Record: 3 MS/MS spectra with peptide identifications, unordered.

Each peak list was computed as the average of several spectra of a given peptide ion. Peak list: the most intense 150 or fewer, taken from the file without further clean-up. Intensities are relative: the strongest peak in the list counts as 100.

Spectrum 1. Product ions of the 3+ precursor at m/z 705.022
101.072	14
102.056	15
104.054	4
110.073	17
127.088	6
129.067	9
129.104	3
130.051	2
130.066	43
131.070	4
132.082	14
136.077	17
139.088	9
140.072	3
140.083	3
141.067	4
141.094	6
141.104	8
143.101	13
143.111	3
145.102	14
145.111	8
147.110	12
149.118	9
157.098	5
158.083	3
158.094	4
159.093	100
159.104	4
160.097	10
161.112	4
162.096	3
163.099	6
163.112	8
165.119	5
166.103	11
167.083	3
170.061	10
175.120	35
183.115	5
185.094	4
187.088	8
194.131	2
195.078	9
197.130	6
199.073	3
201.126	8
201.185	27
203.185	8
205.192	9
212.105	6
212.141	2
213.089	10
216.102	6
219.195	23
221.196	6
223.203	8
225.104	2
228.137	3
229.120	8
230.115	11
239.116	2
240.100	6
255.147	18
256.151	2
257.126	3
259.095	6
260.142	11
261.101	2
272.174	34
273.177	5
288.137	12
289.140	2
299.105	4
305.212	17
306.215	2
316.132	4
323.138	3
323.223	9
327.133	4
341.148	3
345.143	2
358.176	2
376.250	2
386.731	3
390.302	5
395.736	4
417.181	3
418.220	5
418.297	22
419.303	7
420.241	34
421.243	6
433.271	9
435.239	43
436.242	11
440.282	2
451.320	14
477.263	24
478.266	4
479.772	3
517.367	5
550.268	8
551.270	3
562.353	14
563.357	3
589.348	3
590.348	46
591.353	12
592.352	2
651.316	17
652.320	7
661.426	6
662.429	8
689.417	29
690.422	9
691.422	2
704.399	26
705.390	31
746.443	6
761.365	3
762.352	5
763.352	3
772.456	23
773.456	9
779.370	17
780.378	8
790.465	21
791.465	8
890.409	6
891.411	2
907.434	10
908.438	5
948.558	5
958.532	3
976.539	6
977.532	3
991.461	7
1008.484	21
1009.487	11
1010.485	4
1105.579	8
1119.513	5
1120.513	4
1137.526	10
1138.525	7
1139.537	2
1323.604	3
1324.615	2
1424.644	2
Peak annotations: 175.12 is y1; 272.17 is y2; 435.24 is y3; 550.27 is y4; 651.32 is y5; 779.37 is y6; 907.43 is y7; 1008.48 is y8; 1137.53 is y9; 1323.60 is y10; 1424.64 is y11; 762.35 is y12^2+; 420.24 is b1; 477.26 is b2; 590.35 is b3; 689.42 is b4; 790.47 is b5; 976.54 is b6; 1105.58 is b7; 158.09 is y1-NH3; 255.15 is y2-NH3; 418.22 is y3-NH3; 761.37 is y6-H2O; 890.41 is y7-NH3; 991.46 is y8-NH3; 1119.51 is y9-H2O; 772.46 is b5-H2O; 958.53 is b6-H2O; 562.35 is a3; 661.43 is a4; 948.56 is a6; 183.12 is VT-H2O internal; 201.13 is VT internal; 212.11 is TQ-H2O internal; 230.12 is TQ internal; 257.13 is QQ internal; 260.14 is TW-CO internal; 288.14 is TW internal; 316.13 is WE internal; 327.13 is QTD-H2O internal; 345.14 is QTD internal; 358.18 is TQQ internal; 417.18 is TWE internal; 101.07 is imm(Q); 102.06 is imm(E); 136.08 is imm(Y); 159.09 is imm(W); 305.21 is whole tag; 160.10 is imm(W) 13C; 256.15 is y2-NH3 13C; 273.18 is y2 13C; 289.14 is TW internal 13C; 306.22 is whole tag 13C; 421.24 is b1 13C; 436.24 is y3 13C; 478.27 is b2 13C; 551.27 is y4 13C; 563.36 is a3 13C; 591.35 is b3 13C; 592.35 is b3 13C2; 652.32 is y5 13C; 690.42 is b4 13C; 691.42 is b4 13C2; 773.46 is b5-H2O 13C; 780.38 is y6 13C; 791.47 is b5 13C; 891.41 is y7-NH3 13C; 908.44 is y7 13C; 977.53 is b6 13C; 1009.49 is y8 13C; 1010.49 is y8 13C2; 1120.51 is y9-H2O 13C; 1138.53 is y9 13C; 1139.54 is y9 13C2; 1324.62 is y10 13C
Shortlist:
* (itraq8)-N(deam)GLVTWETQQTDYPR | 0.99
PTMs: an iTRAQ 8-plex tag on the N-terminus and deamidation on N1
Stretches of unproven order: none

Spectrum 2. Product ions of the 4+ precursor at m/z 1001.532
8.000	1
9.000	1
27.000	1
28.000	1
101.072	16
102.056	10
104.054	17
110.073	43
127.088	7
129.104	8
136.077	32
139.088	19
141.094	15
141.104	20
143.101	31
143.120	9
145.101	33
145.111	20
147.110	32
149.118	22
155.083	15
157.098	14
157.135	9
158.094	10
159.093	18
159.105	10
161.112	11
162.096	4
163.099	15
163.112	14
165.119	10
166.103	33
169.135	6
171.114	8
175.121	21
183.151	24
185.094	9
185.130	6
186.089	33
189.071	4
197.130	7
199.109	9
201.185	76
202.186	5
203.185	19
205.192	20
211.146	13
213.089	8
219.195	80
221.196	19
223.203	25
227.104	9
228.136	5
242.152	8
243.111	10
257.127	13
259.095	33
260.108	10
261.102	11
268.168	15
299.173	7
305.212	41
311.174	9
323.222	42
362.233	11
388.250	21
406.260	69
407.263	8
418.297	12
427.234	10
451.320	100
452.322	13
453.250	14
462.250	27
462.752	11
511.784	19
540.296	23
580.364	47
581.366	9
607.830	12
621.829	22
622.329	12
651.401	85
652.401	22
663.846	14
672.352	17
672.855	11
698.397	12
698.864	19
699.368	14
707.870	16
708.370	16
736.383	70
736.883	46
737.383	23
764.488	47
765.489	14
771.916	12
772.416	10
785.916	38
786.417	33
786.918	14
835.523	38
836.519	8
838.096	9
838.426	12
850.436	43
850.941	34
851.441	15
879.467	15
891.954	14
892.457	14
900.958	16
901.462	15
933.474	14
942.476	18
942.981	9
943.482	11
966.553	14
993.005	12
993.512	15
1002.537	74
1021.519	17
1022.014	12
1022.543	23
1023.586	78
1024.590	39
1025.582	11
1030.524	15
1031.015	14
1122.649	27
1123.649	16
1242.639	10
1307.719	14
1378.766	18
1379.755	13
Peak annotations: 451.32 is y1; 580.36 is y2; 651.40 is y3; 764.49 is y4; 835.52 is y5; 966.55 is y6; 1023.59 is y7; 1122.65 is y8; 1307.72 is y10; 1378.77 is y11; 406.26 is b1; 462.25 is b6^2+; 511.78 is b7^2+; 540.30 is b8^2+; 1242.64 is b9; 621.83 is b9^2+; 672.35 is b10^2+; 707.87 is b11^2+; 736.38 is b12^2+; 785.92 is b13^2+; 850.44 is b14^2+; 900.96 is b15^2+; 1030.52 is b18^2+; 453.25 is b6-H2O^2+; 698.86 is b11-H2O^2+; 891.95 is b15-H2O^2+; 942.48 is b16-H2O^2+; 993.01 is b17-H2O^2+; 1021.52 is b18-H2O^2+; 127.09 is PG-CO internal; 129.10 is VG-CO internal; 143.12 is LG-CO internal; 155.08 is PG internal; 157.10 is VG internal; 157.14 is IA-CO internal; 158.09 is GQ-CO internal; 171.11 is LG internal; 183.15 is PL-CO internal; 185.13 is IA internal; 186.09 is GQ internal; 189.07 is GM internal; 199.11 is PE-CO internal; 211.15 is PL internal; 227.10 is PE internal; 228.14 is AGV internal; 242.15 is GIA internal; 243.11 is GQG internal; 257.13 is ANA internal; 260.11 is GMA internal; 268.17 is GPL internal; 299.17 is LGQ internal; 101.07 is imm(Q); 102.06 is imm(E); 104.05 is imm(M); 110.07 is imm(H); 136.08 is imm(Y); 305.21 is whole tag; 407.26 is b1 13C; 452.32 is y1 13C; 462.75 is b6^2+ 13C; 581.37 is y2 13C; 622.33 is b9^2+ 13C; 652.40 is y3 13C; 672.86 is b10^2+ 13C; 699.37 is b11-H2O^2+ 13C; 708.37 is b11^2+ 13C; 736.88 is b12^2+ 13C; 737.38 is b12^2+ 13C2; 765.49 is y4 13C; 786.42 is b13^2+ 13C; 786.92 is b13^2+ 13C2; 836.52 is y5 13C; 850.94 is b14^2+ 13C; 851.44 is b14^2+ 13C2; 892.46 is b15-H2O^2+ 13C; 901.46 is b15^2+ 13C; 942.98 is b16-H2O^2+ 13C; 943.48 is b16-H2O^2+ 13C2; 993.51 is b17-H2O^2+ 13C; 1022.01 is b18-H2O^2+ 13C; 1024.59 is y7 13C; 1025.58 is y7 13C2; 1031.02 is b18^2+ 13C; 1123.65 is y8 13C; 1379.76 is y11 13C
Shortlist:
* (itraq8)-TPGHPEVGYTAGVETTTGPLGQGIANAVGMAIAEK(itraq8) | 0.99
PTMs: an iTRAQ 8-plex tag on the N-terminus and an iTRAQ 8-plex tag on K35
Stretches of unproven order: P2-E6, T16-G18, P19-I24, N26-A27

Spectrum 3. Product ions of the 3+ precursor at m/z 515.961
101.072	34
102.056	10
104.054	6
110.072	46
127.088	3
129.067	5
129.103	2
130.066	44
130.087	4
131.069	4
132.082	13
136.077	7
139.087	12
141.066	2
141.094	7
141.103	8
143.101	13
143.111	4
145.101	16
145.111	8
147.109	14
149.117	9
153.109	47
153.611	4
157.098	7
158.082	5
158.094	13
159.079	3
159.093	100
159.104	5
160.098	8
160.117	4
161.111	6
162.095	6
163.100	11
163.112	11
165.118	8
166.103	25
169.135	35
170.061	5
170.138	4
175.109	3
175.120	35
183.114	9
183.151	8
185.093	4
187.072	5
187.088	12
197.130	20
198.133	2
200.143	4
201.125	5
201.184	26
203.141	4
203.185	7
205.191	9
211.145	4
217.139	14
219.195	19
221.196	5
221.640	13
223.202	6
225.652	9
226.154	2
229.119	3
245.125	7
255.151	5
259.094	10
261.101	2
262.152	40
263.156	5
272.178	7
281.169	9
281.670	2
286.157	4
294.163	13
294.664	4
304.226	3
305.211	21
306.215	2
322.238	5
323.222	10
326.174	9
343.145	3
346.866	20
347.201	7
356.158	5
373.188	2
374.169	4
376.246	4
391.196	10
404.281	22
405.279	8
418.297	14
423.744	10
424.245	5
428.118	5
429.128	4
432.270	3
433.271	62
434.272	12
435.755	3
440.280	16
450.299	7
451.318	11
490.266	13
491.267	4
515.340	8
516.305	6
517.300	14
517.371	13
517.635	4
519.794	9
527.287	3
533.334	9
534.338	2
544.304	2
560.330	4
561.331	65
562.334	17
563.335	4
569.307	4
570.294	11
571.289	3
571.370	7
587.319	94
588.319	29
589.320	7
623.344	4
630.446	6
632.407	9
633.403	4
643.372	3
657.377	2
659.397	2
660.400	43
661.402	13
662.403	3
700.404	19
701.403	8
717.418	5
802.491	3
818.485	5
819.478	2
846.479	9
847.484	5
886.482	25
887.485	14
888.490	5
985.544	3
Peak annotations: 175.12 is y1; 262.15 is y2; 391.20 is y3; 490.27 is y4; 587.32 is y5; 294.16 is y5^2+; 700.40 is y6; 886.48 is y7; 985.54 is y8; 433.27 is b1; 561.33 is b2; 660.40 is b3; 846.48 is b4; 158.09 is y1-NH3; 245.13 is y2-NH3; 373.19 is y3-H2O; 374.17 is y3-NH3; 569.31 is y5-H2O; 570.29 is y5-NH3; 544.30 is b2-NH3; 643.37 is b3-NH3; 533.33 is a2; 632.41 is a3; 818.49 is a4; 169.14 is PV-CO internal; 183.15 is LP-CO internal; 197.13 is PV internal; 201.13 is VE-CO internal; 211.15 is LP internal; 229.12 is VE internal; 286.16 is VW internal; 326.17 is PVE internal; 101.07 is imm(Q); 102.06 is imm(E); 159.09 is imm(W); 305.21 is whole tag; 160.10 is imm(W) 13C; 170.14 is PV-CO internal 13C; 198.13 is PV internal 13C; 263.16 is y2 13C; 294.66 is y5^2+ 13C; 306.22 is whole tag 13C; 434.27 is b1 13C; 491.27 is y4 13C; 534.34 is a2 13C; 562.33 is b2 13C; 563.34 is b2 13C2; 571.29 is y5-NH3 13C; 588.32 is y5 13C; 589.32 is y5 13C2; 633.40 is a3 13C; 661.40 is b3 13C; 662.40 is b3 13C2; 701.40 is y6 13C; 819.48 is a4 13C; 847.48 is b4 13C; 887.49 is y7 13C; 888.49 is y7 13C2
Shortlist:
* (itraq8)-QQVWLPVESR | 0.99
PTMs: an iTRAQ 8-plex tag on the N-terminus
Stretches of unproven order: none

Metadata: Sample species: Escherichia coli. Fragmentation by HCD.